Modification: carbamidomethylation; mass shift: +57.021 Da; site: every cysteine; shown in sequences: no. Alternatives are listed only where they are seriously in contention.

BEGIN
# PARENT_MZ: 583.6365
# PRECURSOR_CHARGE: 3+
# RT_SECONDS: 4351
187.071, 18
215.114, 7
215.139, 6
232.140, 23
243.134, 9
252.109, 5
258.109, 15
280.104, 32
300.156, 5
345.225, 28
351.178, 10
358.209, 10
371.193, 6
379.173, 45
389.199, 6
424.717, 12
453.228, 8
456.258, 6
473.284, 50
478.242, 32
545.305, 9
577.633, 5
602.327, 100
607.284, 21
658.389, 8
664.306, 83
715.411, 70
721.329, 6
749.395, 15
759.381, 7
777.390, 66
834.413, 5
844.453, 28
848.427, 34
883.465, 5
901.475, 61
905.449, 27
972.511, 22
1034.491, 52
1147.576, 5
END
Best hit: no reliable match
Observed mass: 1747.888 Da

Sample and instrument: organism=Homo sapiens. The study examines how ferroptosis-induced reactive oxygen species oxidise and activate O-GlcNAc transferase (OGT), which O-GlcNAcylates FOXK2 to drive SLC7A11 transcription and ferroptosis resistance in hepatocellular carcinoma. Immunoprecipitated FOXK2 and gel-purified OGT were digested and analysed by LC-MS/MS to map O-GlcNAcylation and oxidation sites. Sample conditions: material: immunoprecipitated FOXK2 protein; extract: FOXK2 immunoprecipitation, S-Trap digest. The peptides come from proteins digested with trypsin. The peptide ions were fragmented by HCD; the mass spectrometer was Orbitrap Fusion Lumos.